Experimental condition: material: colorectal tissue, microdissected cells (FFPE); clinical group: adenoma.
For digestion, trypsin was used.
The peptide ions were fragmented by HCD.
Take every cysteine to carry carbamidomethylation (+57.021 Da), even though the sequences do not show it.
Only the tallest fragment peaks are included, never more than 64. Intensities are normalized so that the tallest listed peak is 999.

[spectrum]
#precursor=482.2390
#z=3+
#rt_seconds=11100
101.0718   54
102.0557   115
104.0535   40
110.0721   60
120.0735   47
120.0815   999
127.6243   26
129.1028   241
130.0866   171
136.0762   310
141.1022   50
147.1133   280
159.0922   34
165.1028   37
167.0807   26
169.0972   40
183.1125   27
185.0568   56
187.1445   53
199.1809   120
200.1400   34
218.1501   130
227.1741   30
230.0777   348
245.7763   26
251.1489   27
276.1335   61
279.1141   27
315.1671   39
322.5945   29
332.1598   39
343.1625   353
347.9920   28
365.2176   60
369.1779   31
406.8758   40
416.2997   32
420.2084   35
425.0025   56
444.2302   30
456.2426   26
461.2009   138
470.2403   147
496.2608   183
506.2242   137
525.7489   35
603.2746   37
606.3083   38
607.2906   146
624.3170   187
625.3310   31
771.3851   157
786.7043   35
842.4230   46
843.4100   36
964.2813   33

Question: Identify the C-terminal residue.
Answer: Lysine [K].

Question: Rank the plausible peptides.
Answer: DNIYPAFQMFAK, secure

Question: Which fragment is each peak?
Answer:
* 101.0718 = imm Q
* 104.0535 = imm M
* 120.0815 = imm F
* 129.1028 = y1-H2O
* 130.0866 = y1-NH3
* 136.0762 = imm Y
* 141.1022 = PA-CO internal
* 147.1133 = y1
* 169.0972 = PA internal
* 183.1125 = y3++
* 200.1400 = y2-H2O
* 218.1501 = y2
* 230.0777 = b2
* 276.1335 = FQ internal
* 279.1141 = MF internal
* 315.1671 = a3
* 332.1598 = YPA internal
* 343.1625 = b3
* 365.2176 = y3
* 470.2403 = y8++
* 496.2608 = y4
* 506.2242 = b4
* 603.2746 = b5
* 607.2906 = y5-NH3
* 624.3170 = y5
* 771.3851 = y6
* 842.4230 = y7